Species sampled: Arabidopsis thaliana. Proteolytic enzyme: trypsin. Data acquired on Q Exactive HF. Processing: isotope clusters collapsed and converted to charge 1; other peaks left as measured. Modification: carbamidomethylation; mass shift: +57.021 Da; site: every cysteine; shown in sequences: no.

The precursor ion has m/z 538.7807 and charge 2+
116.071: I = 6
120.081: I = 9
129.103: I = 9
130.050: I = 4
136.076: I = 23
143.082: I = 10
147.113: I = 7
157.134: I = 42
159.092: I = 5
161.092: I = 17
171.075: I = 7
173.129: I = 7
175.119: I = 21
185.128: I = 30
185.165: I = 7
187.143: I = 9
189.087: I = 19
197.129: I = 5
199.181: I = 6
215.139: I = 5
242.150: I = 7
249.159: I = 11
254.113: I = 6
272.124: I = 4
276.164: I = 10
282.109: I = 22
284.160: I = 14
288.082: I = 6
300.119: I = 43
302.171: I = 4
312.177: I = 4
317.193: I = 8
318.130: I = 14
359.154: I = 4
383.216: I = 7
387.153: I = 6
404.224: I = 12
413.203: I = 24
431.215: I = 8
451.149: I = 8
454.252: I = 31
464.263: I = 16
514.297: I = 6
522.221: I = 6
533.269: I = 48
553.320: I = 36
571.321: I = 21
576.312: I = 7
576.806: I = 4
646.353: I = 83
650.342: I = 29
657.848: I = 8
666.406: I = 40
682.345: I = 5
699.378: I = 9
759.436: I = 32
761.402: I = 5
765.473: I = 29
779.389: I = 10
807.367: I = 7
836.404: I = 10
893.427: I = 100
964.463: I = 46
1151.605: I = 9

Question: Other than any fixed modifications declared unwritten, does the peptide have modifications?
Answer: Yes. Reportable: acetylation on the N-terminus.

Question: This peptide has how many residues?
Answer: It contains 9 residues.

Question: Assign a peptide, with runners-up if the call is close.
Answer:
- (ac)-SSTLLEQTR - 99%

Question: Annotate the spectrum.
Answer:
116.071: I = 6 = n/a
120.081: I = 9 = n/a
129.103: I = 9 = n/a
130.050: I = 4 = b1
136.076: I = 23 = n/a
143.082: I = 10 = n/a
147.113: I = 7 = n/a
157.134: I = 42 = n/a
159.092: I = 5 = n/a
161.092: I = 17 = n/a
171.075: I = 7 = n/a
173.129: I = 7 = n/a
175.119: I = 21 = y1
185.128: I = 30 = n/a
185.165: I = 7 = n/a
187.143: I = 9 = n/a
189.087: I = 19 = a2
197.129: I = 5 = n/a
199.181: I = 6 = n/a
215.139: I = 5 = n/a
242.150: I = 7 = n/a
249.159: I = 11 = n/a
254.113: I = 6 = n/a
272.124: I = 4 = n/a
276.164: I = 10 = y2
282.109: I = 22 = n/a
284.160: I = 14 = int(STL-H2O)
288.082: I = 6 = n/a
300.119: I = 43 = b3-H2O
302.171: I = 4 = int(STL)
312.177: I = 4 = n/a
317.193: I = 8 = n/a
318.130: I = 14 = b3
359.154: I = 4 = int(EQT)
383.216: I = 7 = n/a
387.153: I = 6 = n/a
404.224: I = 12 = y3
413.203: I = 24 = b4-H2O
431.215: I = 8 = b4
451.149: I = 8 = n/a
454.252: I = 31 = n/a
464.263: I = 16 = n/a
514.297: I = 6 = n/a
522.221: I = 6 = n/a
533.269: I = 48 = y4
553.320: I = 36 = n/a
571.321: I = 21 = n/a
576.312: I = 7 = n/a
576.806: I = 4 = n/a
646.353: I = 83 = y5
650.342: I = 29 = n/a
657.848: I = 8 = n/a
666.406: I = 40 = n/a
682.345: I = 5 = n/a
699.378: I = 9 = n/a
759.436: I = 32 = y6
761.402: I = 5 = n/a
765.473: I = 29 = n/a
779.389: I = 10 = n/a
807.367: I = 7 = n/a
836.404: I = 10 = n/a
893.427: I = 100 = n/a
964.463: I = 46 = n/a
1151.605: I = 9 = n/a